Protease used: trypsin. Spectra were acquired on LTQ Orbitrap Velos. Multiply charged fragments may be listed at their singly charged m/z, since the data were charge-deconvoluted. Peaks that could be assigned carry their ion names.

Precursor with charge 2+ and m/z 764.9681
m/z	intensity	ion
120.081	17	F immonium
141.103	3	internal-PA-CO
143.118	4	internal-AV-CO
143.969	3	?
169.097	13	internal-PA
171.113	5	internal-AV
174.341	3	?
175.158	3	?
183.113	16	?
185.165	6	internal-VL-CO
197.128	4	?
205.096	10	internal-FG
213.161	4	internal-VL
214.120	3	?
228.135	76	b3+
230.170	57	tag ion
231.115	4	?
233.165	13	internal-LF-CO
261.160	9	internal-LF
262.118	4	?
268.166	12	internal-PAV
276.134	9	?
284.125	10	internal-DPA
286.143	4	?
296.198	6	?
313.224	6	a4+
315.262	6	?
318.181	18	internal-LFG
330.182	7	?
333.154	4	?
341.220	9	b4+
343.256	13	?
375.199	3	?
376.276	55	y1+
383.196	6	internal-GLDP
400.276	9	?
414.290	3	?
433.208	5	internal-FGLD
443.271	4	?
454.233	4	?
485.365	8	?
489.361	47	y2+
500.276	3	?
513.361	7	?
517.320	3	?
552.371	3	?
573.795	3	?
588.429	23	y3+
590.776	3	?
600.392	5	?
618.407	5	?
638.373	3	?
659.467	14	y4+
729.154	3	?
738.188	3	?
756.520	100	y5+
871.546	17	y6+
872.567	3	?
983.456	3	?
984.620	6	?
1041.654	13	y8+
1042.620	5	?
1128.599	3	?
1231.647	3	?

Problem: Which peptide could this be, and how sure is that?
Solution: GAVLFGLDPAVIK[TMT6plex]
Confidence: almost certain

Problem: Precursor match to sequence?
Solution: Against the calculated m/z of 764.9687, the error is -0.7 ppm.

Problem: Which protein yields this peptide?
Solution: Heat shock 70 kDa protein 12A (Hspa12a, Q8K0U4), residues 517 to 529.

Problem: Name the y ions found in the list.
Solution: y1, y2, y3, y4, y5, y6 and y8.